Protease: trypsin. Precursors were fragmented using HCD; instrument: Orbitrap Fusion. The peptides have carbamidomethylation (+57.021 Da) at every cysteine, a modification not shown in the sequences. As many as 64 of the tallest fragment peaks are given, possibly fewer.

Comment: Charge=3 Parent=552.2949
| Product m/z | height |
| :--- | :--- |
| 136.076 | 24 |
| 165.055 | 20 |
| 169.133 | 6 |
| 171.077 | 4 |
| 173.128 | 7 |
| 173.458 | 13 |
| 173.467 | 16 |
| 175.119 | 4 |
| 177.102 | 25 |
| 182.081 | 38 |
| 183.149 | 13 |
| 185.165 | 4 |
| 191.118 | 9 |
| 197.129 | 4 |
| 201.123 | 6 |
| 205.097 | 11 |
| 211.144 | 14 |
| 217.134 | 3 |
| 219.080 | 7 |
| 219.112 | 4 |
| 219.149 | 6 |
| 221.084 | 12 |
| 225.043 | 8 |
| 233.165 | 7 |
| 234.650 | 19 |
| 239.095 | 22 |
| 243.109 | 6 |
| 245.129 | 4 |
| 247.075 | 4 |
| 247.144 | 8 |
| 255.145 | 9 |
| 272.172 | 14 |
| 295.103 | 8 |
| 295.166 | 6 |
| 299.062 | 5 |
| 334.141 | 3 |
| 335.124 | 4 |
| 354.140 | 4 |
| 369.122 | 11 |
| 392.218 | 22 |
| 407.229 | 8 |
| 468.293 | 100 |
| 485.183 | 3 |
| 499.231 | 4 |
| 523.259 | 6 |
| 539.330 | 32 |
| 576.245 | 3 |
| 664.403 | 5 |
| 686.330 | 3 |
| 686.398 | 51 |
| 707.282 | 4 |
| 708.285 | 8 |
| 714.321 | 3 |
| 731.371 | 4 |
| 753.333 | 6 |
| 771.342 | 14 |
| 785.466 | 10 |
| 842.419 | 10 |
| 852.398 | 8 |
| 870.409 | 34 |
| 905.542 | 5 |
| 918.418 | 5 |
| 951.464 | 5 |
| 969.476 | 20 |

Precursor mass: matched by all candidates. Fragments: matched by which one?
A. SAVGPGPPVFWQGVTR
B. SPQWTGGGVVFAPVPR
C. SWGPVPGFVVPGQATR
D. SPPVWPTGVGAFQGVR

SPQWTGGGVVFAPVPR, listed as B. Matched b and y fragment ions: 1 for A, 12 for B, 1 for C and 1 for D.

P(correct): 0.99
Ions assigned: 169.133 -> int. PV-28 | 175.119 -> y1 | 191.118 -> int. FA-28 | 197.129 -> int. PV | 219.112 -> int. FA | 219.149 -> int. VF-28 | 234.650 -> y4(2+) | 247.144 -> int. VF | 255.145 -> y2-17 | 272.172 -> y2 | 468.293 -> y4 | 499.231 -> b4 | 539.330 -> y5 | 686.330 -> a7 | 686.398 -> y6 | 714.321 -> b7 | 753.333 -> b8-18 | 771.342 -> b8 | 785.466 -> y7 | 842.419 -> a9 | 852.398 -> b9-18 | 870.409 -> b9 | 951.464 -> b10-18 | 969.476 -> b10